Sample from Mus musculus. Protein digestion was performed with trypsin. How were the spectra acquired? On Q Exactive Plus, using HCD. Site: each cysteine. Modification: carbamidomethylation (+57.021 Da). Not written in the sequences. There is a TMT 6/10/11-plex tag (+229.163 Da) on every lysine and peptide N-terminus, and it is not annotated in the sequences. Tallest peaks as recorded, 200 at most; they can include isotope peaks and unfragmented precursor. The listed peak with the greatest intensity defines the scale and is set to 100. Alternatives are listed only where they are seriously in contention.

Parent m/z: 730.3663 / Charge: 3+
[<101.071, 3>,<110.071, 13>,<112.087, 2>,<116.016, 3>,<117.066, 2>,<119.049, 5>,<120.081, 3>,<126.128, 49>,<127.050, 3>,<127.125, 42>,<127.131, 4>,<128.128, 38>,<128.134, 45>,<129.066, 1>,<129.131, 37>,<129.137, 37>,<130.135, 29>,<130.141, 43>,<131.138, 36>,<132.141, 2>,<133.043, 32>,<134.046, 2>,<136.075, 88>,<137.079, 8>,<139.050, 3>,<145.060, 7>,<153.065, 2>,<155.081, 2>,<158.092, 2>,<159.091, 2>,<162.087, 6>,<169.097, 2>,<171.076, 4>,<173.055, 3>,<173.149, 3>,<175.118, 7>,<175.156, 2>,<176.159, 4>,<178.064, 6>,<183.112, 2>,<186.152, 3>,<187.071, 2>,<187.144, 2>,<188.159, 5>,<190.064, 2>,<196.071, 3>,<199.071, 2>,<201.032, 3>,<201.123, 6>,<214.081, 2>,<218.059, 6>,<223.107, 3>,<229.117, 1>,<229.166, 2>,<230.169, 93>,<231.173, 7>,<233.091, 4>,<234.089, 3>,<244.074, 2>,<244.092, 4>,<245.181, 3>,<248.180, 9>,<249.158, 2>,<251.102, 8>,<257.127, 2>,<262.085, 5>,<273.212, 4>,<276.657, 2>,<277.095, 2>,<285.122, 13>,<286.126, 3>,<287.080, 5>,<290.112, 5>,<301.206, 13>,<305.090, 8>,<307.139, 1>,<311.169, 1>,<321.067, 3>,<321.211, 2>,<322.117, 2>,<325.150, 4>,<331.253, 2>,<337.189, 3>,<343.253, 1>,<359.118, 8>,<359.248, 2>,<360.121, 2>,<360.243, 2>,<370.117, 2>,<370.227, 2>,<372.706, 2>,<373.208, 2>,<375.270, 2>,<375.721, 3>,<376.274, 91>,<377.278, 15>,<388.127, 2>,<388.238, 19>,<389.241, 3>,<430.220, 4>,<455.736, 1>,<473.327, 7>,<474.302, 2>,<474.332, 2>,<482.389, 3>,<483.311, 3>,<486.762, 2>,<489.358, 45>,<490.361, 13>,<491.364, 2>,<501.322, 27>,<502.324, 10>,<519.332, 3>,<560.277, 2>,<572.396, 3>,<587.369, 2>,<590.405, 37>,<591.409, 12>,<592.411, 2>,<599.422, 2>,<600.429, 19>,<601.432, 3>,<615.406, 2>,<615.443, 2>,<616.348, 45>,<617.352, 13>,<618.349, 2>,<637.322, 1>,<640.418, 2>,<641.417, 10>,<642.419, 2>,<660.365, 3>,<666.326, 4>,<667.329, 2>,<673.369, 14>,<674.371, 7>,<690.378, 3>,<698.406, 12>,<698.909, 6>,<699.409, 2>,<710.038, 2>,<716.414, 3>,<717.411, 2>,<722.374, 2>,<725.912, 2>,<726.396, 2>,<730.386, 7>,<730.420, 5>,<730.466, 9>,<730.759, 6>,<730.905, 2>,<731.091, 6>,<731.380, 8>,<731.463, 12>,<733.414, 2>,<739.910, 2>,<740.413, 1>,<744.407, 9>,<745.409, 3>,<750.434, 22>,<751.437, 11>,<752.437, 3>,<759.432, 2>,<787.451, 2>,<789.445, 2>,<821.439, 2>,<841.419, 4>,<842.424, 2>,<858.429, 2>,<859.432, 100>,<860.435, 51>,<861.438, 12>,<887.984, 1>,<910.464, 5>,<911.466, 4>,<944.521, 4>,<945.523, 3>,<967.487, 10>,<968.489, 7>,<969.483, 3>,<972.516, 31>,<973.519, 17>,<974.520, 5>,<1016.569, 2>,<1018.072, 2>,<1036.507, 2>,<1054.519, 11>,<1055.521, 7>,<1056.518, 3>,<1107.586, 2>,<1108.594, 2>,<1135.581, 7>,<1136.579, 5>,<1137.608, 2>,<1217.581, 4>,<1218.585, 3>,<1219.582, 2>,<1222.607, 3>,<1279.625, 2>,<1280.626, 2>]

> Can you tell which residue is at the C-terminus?
Lysine (K)

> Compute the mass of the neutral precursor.
Using (m/z − 1.00728) × 3, the mass is 2188.077 Da.

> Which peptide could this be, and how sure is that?
ASLN[+0.9840]GADIYSGCCTLK (very high)

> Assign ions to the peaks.
GA-CO internal = 101.071; SG-CO internal = 117.066; tag reporter = 126.128; SG-H2O internal = 127.050; tag reporter = 127.125; tag reporter = 127.131; tag reporter = 128.128; tag reporter = 128.134; GA internal = 129.066; tag reporter = 129.131; tag reporter = 129.137; tag reporter = 130.135; tag reporter = 130.141; tag reporter = 131.138; tag reporter 13C = 132.141; immonium C(cam) = 133.043; immonium C(cam) 13C = 134.046; immonium Y = 136.075; immonium Y 13C = 137.079; SG internal = 145.060; N[+0.9840]G internal = 173.055; SL-H2O internal = 183.112; AD internal = 187.071; GC-CO internal = 190.064; SL internal = 201.123; GC internal = 218.059; YS-CO internal = 223.107; LN[+0.9840] internal = 229.117; intact tag = 230.169; intact tag 13C = 231.173; YS-H2O internal = 233.091; CT-CO internal = 234.089; CT-H2O internal = 244.074; N[+0.9840]GA internal = 244.092; y2(2+) = 245.181; YS internal = 251.102; CT internal = 262.085; a1 = 273.212; SGC-H2O internal = 287.080; b1 = 301.206; SGC internal = 305.090; CC internal = 321.067; N[+0.9840]GAD internal = 359.118; y1-NH3 = 359.248; N[+0.9840]GAD internal 13C = 360.121; a2 = 360.243; b2-H2O = 370.227; y4(2+) = 375.721; y1 = 376.274; y1 13C = 377.278; b2 = 388.238; b2 13C = 389.241; y5(2+) = 455.736; a3 = 473.327; a3 13C = 474.332; b3-H2O = 483.311; y2 = 489.358; y2 13C = 490.361; y2 13C2 = 491.364; b3 = 501.322; b3 13C = 502.324; y3-H2O = 572.396; y3 = 590.405; y3 13C = 591.409; y3 13C2 = 592.411; b4 = 616.348; b4 13C = 617.352; b5 = 673.369; b5 13C = 674.371; a6 = 716.414; a6 13C = 717.411; b6-H2O = 726.396; y4-NH3 = 733.414; b6 = 744.407; b6 13C = 745.409; y4 = 750.434; y4 13C = 751.437; y4 13C2 = 752.437; b7-H2O = 841.419; b7-H2O 13C = 842.424; b7 = 859.432; b7 13C = 860.435; b7 13C2 = 861.438; y5 = 910.464; y5 13C = 911.466; a8 = 944.521; a8 13C = 945.523; y6 = 967.487; y6 13C = 968.489; b8 = 972.516; b8 13C = 973.519; b8 13C2 = 974.520; y7-H2O = 1036.507; y7 = 1054.519; y7 13C = 1055.521; y7 13C2 = 1056.518; a9 = 1107.586; a9 13C = 1108.594; b9 = 1135.581; b9 13C = 1136.579; y8 = 1217.581; y8 13C = 1218.585; y8 13C2 = 1219.582; b10 = 1222.607; b11 = 1279.625; b11 13C = 1280.626

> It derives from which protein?
Heterogeneous nuclear ribonucleoprotein L (Hnrnpl, Q8R081), residues 246 to 261.